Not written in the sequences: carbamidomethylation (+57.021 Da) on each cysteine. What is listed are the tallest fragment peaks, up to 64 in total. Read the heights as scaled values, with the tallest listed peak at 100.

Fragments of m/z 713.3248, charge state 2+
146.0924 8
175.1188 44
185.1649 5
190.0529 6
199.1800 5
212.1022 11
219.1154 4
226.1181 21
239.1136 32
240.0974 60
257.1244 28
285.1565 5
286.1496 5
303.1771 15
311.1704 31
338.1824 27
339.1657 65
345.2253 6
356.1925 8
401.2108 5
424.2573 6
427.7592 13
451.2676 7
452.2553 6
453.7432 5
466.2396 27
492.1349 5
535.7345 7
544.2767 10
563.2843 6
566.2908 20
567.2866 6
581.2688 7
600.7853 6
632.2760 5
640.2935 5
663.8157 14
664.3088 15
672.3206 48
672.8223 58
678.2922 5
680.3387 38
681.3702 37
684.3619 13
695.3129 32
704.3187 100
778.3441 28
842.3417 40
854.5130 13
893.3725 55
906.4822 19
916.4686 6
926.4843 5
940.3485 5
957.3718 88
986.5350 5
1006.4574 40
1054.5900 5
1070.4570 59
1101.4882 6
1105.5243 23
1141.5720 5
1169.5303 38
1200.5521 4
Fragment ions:
m/z 175.1188: y1+
m/z 239.1136: b2-H2O+
m/z 240.0974: b2-NH3+
m/z 257.1244: b2+
m/z 286.1496: y2-NH3+
m/z 303.1771: y2+
m/z 338.1824: b3-H2O+
m/z 339.1657: b3-NH3+
m/z 356.1925: b3+
m/z 451.2676: b4-H2O+
m/z 452.2553: b4-NH3+
m/z 466.2396: y3+
m/z 535.7345: y8++
m/z 566.2908: b5-H2O+
m/z 581.2688: y4+
m/z 640.2935: y10-H2O++
m/z 695.3129: y5+
m/z 704.3187: p-H2O++
m/z 778.3441: y6-CH4SO+
m/z 842.3417: y6+
m/z 893.3725: y7-CH4SO+
m/z 940.3485: y7-NH3+
m/z 957.3718: y7+
m/z 1006.4574: y8-CH4SO+
m/z 1070.4570: y8+
m/z 1105.5243: y9-CH4SO+
m/z 1169.5303: y9+
Interpretation: QQVIDM[+15.9949]NDYQR
How sure: high
Other possibilities: -
Mods: oxidation on M6 | Calculated monoisotopic mass: 1424.6354 Da | Error: -0.3 ppm | Intensity explained: 65% | Backbone bonds with an ion: 9 of 10 | Organism: Homo sapiens | Order not shown by the fragments: none

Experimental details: The sample analysed here came from Homo sapiens. Conditions of this sample: run type: fraction series; strain: Jurkat; material: cell lysate; extract: ubiquitinated peptides (COFRADIC enrichment); method: Q Exactive. Fragmented using HCD.